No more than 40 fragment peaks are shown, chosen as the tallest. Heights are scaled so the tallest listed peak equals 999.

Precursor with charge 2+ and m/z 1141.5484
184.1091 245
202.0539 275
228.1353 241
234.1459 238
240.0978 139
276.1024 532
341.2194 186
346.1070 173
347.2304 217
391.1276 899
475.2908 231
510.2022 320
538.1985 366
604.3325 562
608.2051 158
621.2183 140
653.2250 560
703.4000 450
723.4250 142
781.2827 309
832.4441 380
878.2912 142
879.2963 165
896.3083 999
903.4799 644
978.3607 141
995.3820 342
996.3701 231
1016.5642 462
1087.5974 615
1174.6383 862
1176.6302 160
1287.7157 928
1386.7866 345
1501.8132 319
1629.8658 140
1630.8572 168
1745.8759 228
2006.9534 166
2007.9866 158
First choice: (cam)-AM(ox)DFDQDVLSALAEVEQLSK 0.90
Modified residues: carbamidomethylation on the N-terminus and oxidation on M2
Precursor mass error: +1.7 ppm
Bonds covered: 17 of 19
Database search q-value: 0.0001
Neutral mass: 2281.082 Da
Fragment ions: y2 (234.15), y3 (347.23), y4 (475.29), y5 (604.33), y6 (703.40), y7 (832.44), y8 (903.48), y9 (1016.56), y10 (1087.60), y11 (1174.64), y12 (1287.72), y13 (1386.79), y14 (1501.81), y15 (1629.87), b2 (276.10), b3 (391.13), b4 (538.20), b5 (653.23), b6 (781.28), b7 (896.31), b8 (995.38), b7-H2O (878.29), b7-NH3 (879.30), b8-NH3 (978.36), a4 (510.20), y15 isotope (1630.86)

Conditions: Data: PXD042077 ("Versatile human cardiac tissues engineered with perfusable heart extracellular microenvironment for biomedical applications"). Sample origin: Sus scrofa domesticus. Conditions of this sample: material: decellularized heart extracellular matrix hydrogel. The peptides come from proteins digested with trypsin. Which instrument and fragmentation? Q Exactive HF and HCD.